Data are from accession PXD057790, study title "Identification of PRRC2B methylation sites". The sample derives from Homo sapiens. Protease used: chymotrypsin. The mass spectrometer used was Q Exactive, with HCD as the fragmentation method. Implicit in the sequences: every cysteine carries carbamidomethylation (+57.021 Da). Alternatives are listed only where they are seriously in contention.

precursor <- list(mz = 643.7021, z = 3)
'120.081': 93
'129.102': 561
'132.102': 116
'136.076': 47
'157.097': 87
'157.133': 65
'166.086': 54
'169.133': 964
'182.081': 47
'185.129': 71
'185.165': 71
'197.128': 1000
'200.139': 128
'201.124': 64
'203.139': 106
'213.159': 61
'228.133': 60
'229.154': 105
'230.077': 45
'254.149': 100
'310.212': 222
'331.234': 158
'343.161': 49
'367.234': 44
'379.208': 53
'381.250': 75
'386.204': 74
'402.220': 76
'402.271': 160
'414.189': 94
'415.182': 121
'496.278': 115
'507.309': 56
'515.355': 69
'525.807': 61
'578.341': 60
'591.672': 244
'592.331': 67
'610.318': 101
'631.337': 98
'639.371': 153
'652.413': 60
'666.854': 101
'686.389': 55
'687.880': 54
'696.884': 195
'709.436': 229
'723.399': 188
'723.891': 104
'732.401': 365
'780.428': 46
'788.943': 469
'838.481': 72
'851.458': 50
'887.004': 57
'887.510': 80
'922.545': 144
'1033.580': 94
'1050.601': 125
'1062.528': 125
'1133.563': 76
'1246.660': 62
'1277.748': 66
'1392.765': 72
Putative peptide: GVPVIADGGIQNVGHIAKAL, confident
Mods: none | Monoisotopic mass: 1928.0843 Da | Mass error: +0.1 ppm | Share of listed intensity explained: 80% | Protein's organism: Homo sapiens | Neutral mass: 1928.084 Da | Residues whose order the peaks leave open: G1-V2, G8-I10, N12-V13
Peak assignments:
197.13  int(VP)
169.13  int(VP-CO)
129.10  a2
788.94  y16(2+)
732.40  y15(2+)
591.67  y18(3+)
709.44  y7
310.21  int(PVI)
696.88  y14(2+)
723.40  y15-H2O(2+)
402.27  y4
331.23  y3
639.37  y13(2+)
922.55  y9
200.14  int(AK)
1050.60  y10
132.10  y1
496.28  int(PVIAD)
203.14  y2
723.89  y15-NH3(2+)
254.15  b3
1033.58  y10-NH3
157.10  b2
887.51  y18(2+) iso1
381.25  int(PVIA)
1392.77  y14
838.48  y17(2+)
185.13  y2-H2O
185.17  int(VI-CO)
515.36  y5
213.16  int(VI)
525.81  y10(2+)
228.13  int(GGI)
652.41  y6
887.00  y18(2+)
687.88  y14-H2O(2+)
379.21  int(GHIA)
343.16  int(DGGI)
780.43  y16-NH3(2+)
230.08  int(DGG)